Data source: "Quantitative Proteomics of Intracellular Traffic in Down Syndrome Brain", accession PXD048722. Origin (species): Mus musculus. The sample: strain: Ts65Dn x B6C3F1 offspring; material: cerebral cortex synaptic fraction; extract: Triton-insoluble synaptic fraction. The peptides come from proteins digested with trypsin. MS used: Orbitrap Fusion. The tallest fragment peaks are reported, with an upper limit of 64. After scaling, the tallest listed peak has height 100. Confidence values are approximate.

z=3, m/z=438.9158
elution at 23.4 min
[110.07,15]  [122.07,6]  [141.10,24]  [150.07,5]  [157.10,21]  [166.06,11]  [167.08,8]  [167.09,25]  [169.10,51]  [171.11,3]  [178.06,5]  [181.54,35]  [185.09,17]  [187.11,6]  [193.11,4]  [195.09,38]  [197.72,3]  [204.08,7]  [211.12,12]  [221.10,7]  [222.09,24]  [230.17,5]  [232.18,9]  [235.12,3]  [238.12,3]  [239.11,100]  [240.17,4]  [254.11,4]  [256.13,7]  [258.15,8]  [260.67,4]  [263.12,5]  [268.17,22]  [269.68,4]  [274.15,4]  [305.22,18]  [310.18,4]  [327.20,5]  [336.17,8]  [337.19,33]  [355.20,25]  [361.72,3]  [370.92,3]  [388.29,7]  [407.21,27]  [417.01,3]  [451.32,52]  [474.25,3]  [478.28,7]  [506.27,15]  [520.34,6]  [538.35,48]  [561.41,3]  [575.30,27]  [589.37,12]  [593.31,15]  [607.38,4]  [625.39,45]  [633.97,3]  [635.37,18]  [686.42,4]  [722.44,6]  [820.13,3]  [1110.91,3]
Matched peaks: 451.32 (y(1) +K[TMTpro]); 538.35 (y(2) +S); 269.68 (y(2)++); 625.39 (y(3) +S); 722.44 (y(4) +P); 361.72 (y(4)++); 239.11 (b(2) +TH); 336.17 (b(3) +P); 407.21 (b(4) +A); 506.27 (b(5) +V); 593.31 (b(6) +S); 520.34 (y(2)-H2O); 260.67 (y(2)-H2O++); 607.38 (y(3)-H2O); 221.10 (b(2)-H2O); 575.30 (b(6)-H2O); 211.12 (a(2)); 478.28 (a(5)); 141.10 (internal PA-CO); 157.10 (internal SP-CO); 167.08 (internal SP-H2O); 169.10 (internal PA); 171.11 (internal AV); 185.09 (internal SP); 187.11 (internal VS); 235.12 (internal HP); 258.15 (internal AVS); 268.17 (internal PAV); 355.20 (internal PAVS); 110.07 (Imm-H); 305.22 (whole tag)
Proposed sequence: THPAVSPSSK[TMTpro]
Conf.: very strong, 99%
Lower-ranked matches: nothing close
Modified residues: a TMTpro tag on K10 | Precursor error: -0.6 ppm | Explained intensity: 67% | Cleavages seen: 8 of 9 | Species: Mus musculus | Neutral mass: 1313.726 Da